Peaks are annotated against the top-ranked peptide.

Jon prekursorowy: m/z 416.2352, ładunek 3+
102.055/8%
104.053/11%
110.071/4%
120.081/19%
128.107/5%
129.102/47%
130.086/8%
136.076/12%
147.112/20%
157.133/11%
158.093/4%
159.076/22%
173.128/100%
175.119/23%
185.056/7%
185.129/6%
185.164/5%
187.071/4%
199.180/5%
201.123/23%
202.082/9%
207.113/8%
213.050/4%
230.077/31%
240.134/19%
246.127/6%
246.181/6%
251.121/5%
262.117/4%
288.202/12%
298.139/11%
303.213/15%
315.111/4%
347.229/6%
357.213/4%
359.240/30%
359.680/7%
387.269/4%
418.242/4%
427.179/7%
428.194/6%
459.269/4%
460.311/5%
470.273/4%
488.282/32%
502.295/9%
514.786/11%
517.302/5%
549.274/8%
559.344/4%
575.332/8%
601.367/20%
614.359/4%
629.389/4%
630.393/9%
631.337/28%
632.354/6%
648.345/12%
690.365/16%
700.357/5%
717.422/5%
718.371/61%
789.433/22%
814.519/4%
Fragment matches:
  102.055 imm(E)
  129.102 y1-H2O
  130.086 y1-NH3
  147.112 y1
  173.128 a2
  201.123 b2
  246.181 y2
  347.229 y3
  357.213 int(EKV)
  459.269 y8^2+
  460.311 y4
  514.786 y9-H2O^2+
  690.365 y6
  789.433 y7
Sequence: SIEKVDDLTVK (confidence 99%)
PTMs: none
Elemental formula: C54H95N13O20
Error: +1.7 ppm
Matched intensity: 34%
Precursor neutral mass: 1245.684 Da

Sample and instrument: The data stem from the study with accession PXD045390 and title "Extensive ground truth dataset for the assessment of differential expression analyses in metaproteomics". Digestion: trypsin. For these measurements the instrument was Orbitrap Exploris 480 and fragmentation was done by HCD.